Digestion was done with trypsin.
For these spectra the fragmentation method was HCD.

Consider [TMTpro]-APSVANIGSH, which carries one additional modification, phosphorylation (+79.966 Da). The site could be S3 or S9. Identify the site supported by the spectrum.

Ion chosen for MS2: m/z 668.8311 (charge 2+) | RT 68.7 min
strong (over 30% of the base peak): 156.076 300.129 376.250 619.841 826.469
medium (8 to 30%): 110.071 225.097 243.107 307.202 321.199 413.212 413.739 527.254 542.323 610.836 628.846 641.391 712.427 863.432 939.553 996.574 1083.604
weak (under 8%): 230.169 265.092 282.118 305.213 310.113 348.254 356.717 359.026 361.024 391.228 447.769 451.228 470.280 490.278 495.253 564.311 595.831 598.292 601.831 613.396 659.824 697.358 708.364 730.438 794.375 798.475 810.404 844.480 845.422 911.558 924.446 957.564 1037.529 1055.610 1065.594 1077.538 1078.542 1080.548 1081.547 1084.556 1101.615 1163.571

Position of the modification: S3. Written out: [TMTpro]-APS[Phospho]VANIGSH. For y(2) at 243.107, y(3) at 300.129 and y(4) at 413.212, S3 gives a match and placement on S9 gives none.

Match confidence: confident, 99%
Explained peaks: {"imm(H)": 110.071, "y(1)": 156.076, "y(2)-H2O": 225.097, "y(2)": 243.107, "y(3)-H2O": 282.118, "y(3)": 300.129, "intact tag": 305.213, "a(1)": 348.254, "b(1)": 376.250, "y(4)": 413.212, "y(5)": 527.254, "b(3)-H3PO4": 542.323, "y(6)": 598.292, "parent-H3PO4^2": 619.841, "b(4)-H3PO4": 641.391, "parent-H2O^2": 659.824, "y(7)": 697.358, "b(5)-H3PO4": 712.427, "b(5)": 810.404, "b(6)-H3PO4": 826.469, "y(9)-H3PO4": 863.432, "b(6)": 924.446, "b(7)-H3PO4": 939.553, "b(8)-H3PO4": 996.574, "b(7)": 1037.529, "b(9)-H3PO4": 1083.604, "b(9)-H2O": 1163.571}